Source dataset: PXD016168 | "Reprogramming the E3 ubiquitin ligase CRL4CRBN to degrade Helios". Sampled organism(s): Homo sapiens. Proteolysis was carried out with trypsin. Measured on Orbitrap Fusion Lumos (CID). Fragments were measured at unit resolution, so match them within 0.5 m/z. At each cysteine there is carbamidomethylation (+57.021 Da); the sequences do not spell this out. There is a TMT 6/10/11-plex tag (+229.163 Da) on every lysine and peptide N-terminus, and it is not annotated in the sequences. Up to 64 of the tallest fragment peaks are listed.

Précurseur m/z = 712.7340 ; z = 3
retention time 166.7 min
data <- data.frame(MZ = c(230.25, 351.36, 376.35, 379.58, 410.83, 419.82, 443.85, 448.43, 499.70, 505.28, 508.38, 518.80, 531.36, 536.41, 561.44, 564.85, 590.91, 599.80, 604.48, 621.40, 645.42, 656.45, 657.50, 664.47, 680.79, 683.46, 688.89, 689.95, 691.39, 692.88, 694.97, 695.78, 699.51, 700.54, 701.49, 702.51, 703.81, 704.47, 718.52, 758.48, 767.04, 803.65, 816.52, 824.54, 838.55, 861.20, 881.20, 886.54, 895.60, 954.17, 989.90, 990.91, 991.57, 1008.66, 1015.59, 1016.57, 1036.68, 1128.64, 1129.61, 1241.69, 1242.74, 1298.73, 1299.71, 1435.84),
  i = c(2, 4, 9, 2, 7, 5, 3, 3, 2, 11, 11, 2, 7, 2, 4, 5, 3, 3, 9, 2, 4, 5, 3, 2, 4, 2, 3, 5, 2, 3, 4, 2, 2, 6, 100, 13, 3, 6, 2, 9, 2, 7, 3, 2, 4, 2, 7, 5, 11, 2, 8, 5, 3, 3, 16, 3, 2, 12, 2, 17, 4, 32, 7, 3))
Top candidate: WDNIQELLGHPVEK [99%]
Mods: only the fixed ones
Molecular formula: C92[13C]8H156N22[15N]2O27
Monoisotopic mass: 2135.1781 Da
Precursor mass error: +1.0 ppm
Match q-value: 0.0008
Taxon: Homo sapiens
Fragment assignments: 351.36 = y4²⁺; 376.35 = y1; 419.82 = y5²⁺; 448.43 = y6²⁺; 505.28 = y2 or y7²⁺; 508.38 = b6²⁺; 531.36 = b2; 561.44 = y8²⁺; 564.85 = b7²⁺; 604.48 = y3; 621.40 = b8²⁺; 645.42 = b3; 689.95 = y10²⁺; 701.49 = y4; 702.51 = y4 isotope; 718.52 = b10²⁺; 758.48 = b4; 803.65 = y12²⁺; 816.52 = b12²⁺; 838.55 = y5; 861.20 = y13²⁺; 881.20 = b13²⁺; 886.54 = b5; 895.60 = y6; 1008.66 = y7; 1015.59 = b6; 1016.57 = b6 isotope; 1128.64 = b7; 1129.61 = b7 isotope; 1241.69 = b8; 1242.74 = b8 isotope; 1298.73 = b9; 1299.71 = b9 isotope; 1435.84 = b10